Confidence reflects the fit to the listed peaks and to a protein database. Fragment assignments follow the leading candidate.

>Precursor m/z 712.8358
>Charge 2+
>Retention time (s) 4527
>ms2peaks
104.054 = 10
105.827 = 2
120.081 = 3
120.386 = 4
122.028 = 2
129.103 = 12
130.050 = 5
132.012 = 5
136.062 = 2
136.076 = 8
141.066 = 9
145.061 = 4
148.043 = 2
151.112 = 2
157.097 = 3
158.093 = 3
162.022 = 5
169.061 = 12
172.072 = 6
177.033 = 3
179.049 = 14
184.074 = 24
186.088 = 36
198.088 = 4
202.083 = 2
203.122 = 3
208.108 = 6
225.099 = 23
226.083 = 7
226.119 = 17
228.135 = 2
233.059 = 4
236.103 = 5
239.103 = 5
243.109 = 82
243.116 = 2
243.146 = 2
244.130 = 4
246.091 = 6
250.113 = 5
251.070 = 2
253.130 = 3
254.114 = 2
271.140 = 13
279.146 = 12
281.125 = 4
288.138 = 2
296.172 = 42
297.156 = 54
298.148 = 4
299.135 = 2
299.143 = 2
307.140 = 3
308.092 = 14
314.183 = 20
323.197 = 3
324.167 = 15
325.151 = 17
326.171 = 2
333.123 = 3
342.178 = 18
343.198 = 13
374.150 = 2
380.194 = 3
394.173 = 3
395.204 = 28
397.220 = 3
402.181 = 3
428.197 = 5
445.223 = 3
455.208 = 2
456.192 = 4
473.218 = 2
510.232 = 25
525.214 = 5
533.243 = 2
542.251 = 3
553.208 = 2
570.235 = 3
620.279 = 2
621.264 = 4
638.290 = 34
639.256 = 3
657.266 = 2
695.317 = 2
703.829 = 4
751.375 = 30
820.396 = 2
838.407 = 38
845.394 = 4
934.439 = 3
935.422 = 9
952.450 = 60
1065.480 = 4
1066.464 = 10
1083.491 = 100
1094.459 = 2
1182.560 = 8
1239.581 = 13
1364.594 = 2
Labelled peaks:
* 239.10 = y2 +YG
* 395.20 = y3 +R
* 510.23 = y4 +D
* 638.29 = y5 +Q
* 751.38 = y6 +L
* 838.41 = y7 +S
* 952.45 = y8 +N
* 1083.49 = y9 +M
* 542.25 = y9++
* 1182.56 = y10 +V
* 1239.58 = y11 +G
* 186.09 = b2 +AN
* 243.11 = b3 +G
* 342.18 = b4 +V
* 473.22 = b5 +M
* 620.28 = y5-H2O
* 621.26 = y5-NH3
* 820.40 = y7-H2O
* 934.44 = y8-H2O
* 935.42 = y8-NH3
* 1065.48 = y9-H2O
* 1066.46 = y9-NH3
* 533.24 = y9-H2O++
* 169.06 = b2-NH3
* 225.10 = b3-H2O
* 226.08 = b3-NH3
* 324.17 = b4-H2O
* 325.15 = b4-NH3
* 455.21 = b5-H2O
* 456.19 = b5-NH3
* 570.24 = b6-NH3
* 657.27 = b7-NH3
* 158.09 = a2
* 314.18 = a4
* 445.22 = a5
* 703.83 = prec-H2O++
* 129.10 = int GV-CO
* 157.10 = int GV
* 172.07 = int NG
* 184.07 = int NS-H2O
* 202.08 = int NS
* 246.09 = int MN
* 271.14 = int NGV
* 288.14 = int GVM
* 333.12 = int MNS
* 402.18 = int NGVM
* 104.05 = M immonium
* 136.08 = Y immonium
Best match: ANGVMNSLQDRYG (prob. 0.99)
PTMs: none
Monoisotopic mass: 1423.6514 Da
Precursor error: +4.0 ppm
Explained intensity: 70%
Bonds covered: 10 of 12
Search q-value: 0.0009
Protein's organism: Mus musculus

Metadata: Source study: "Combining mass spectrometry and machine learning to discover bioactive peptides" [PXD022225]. The sample under study is from Mus musculus. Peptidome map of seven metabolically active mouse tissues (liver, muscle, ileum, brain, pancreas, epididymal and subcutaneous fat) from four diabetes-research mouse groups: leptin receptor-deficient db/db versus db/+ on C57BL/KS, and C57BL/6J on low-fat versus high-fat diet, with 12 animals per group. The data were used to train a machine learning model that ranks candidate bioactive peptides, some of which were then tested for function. Experimental condition: material: liver; strain: C57BL/KS; genotype: Lepr db/+; health: lean control; time: age 15 weeks. No enzymatic digestion preceded the measurement of these peptides. Fragmented using HCD.